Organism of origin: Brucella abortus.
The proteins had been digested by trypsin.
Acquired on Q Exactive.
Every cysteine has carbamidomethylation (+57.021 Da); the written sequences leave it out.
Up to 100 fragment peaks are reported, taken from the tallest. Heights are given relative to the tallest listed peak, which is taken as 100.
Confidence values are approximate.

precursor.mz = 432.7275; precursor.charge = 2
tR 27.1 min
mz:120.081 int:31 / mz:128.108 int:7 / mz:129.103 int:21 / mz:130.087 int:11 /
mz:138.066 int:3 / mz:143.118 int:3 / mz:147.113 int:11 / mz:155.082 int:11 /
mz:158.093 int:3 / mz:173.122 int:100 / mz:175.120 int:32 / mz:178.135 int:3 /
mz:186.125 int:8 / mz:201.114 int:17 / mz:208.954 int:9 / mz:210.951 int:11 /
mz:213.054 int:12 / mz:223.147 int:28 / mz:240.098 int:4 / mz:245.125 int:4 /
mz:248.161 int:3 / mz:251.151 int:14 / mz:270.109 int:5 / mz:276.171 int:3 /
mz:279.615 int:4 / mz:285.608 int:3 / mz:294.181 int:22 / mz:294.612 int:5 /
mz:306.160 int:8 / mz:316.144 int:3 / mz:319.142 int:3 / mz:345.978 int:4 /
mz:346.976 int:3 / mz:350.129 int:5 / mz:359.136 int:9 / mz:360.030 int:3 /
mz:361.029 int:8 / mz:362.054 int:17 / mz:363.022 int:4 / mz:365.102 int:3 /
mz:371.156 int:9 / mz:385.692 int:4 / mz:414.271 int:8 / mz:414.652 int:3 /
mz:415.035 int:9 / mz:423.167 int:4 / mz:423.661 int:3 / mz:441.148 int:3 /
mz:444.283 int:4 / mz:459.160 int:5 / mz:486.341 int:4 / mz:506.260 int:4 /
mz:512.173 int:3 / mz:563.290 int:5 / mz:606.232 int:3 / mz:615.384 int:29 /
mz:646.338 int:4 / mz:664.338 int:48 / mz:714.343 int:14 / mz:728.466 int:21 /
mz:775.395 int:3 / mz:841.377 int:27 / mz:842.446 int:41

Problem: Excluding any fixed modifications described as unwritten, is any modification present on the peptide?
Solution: No, nothing to report.

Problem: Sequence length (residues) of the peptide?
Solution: Peptide length = 8 residues.

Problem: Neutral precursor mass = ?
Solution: The calculation (m/z − 1.00728) × 2 returns 863.440 Da.

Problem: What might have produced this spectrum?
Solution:
1. TVTGPDFK	firm

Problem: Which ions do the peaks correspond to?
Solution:
| m/z | ion |
|---|---|
| 664.34 | y6 |
| 120.08 | immonium F |
| 294.18 | y2 |
| 129.10 | y1-H2O |
| 130.09 | y1-NH3 |
| 147.11 | y1 |
| 563.29 | y5 |
| 245.13 | y4-NH3++ |
| 506.26 | y4 |
| 276.17 | y2-H2O |

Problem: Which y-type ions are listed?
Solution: y1, y2, y4, y5 and y6.

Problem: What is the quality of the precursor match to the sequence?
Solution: The mass error is +1.8 ppm, as the calculated m/z is 432.7267.

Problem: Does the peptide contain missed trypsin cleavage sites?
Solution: Zero missed sites.